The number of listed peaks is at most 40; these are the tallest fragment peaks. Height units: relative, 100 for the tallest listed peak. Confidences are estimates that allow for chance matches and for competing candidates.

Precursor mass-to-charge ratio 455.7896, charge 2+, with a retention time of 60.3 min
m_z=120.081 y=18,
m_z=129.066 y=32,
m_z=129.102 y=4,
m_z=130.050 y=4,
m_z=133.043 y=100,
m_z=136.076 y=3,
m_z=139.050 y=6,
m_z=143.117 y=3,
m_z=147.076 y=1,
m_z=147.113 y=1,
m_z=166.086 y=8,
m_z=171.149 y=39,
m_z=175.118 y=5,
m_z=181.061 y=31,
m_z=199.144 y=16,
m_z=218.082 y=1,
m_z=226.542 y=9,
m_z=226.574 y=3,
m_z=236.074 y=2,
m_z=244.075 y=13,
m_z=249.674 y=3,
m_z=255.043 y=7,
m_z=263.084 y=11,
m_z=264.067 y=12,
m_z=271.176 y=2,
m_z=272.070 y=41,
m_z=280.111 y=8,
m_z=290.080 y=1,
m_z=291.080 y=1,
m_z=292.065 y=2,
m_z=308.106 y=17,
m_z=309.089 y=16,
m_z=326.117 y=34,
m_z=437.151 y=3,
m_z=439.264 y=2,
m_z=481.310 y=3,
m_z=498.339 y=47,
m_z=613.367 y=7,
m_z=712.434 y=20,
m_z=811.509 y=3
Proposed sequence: VVVDPLLR (0.99)
Formula: C42H75N11O11
Precursor error: -0.1 ppm
Bonds covered: 5 of 7
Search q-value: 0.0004
Observed mass: 909.565 Da
Termini: one end was not made by the enzyme
Stretches of unproven order: P5-L7
Peak annotations: 175.118 [y1 +R] | 498.339 [y4 +PLL] | 249.674 [y4^2+] | 613.367 [y5 +D] | 712.434 [y6 +V] | 811.509 [y7 +V] | 199.144 [b2 +VV] | 271.176 [y2-NH3] | 481.310 [y4-NH3] | 171.149 [a2]

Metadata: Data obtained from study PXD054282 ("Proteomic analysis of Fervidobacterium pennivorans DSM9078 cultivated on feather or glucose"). Organism(s): Fervidobacterium pennivorans DSM 9078. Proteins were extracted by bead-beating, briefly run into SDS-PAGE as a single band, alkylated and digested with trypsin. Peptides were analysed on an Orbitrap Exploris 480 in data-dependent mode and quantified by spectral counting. Sample details: strain: DSM 9078; genome: CP003260. Enzyme: trypsin. Spectra were acquired on Orbitrap Exploris 480.